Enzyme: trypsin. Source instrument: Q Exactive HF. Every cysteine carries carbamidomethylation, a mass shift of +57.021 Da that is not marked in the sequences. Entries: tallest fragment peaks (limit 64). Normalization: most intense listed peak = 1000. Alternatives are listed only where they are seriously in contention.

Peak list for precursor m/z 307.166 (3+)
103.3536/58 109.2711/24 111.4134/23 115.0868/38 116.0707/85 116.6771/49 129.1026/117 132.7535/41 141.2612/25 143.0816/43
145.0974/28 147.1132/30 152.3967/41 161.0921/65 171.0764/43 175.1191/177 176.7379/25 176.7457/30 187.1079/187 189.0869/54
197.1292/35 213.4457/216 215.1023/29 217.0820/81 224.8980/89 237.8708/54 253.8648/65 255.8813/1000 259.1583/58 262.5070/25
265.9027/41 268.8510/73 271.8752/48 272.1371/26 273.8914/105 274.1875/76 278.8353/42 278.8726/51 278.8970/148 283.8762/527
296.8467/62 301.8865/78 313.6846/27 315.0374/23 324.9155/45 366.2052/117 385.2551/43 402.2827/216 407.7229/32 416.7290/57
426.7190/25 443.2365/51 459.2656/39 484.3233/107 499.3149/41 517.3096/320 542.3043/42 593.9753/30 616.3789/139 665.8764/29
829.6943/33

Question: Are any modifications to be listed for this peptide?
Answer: No modifications to list.

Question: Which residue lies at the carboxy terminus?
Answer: R, arginine.

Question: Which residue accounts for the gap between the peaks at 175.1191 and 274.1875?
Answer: Spacing 99.0684 -> valine (V), residue mass 99.0684.

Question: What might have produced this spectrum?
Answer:
- STDVDKVR | 99%

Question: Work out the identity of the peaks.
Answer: y1 175.12, y2 274.19, y3 402.28, y4 517.31, y4(2+) 259.16, y5 616.38, y6(2+) 366.21, y7(2+) 416.73, b2 189.09, y3-17 385.26, y7-18(2+) 407.72, b2-18 171.08, a2 161.09

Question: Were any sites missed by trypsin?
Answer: Missed cleavage count: 1; located after K6.

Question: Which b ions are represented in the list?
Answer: b2.

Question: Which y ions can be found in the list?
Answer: y1, y2, y3, y4, y5, y6 and y7.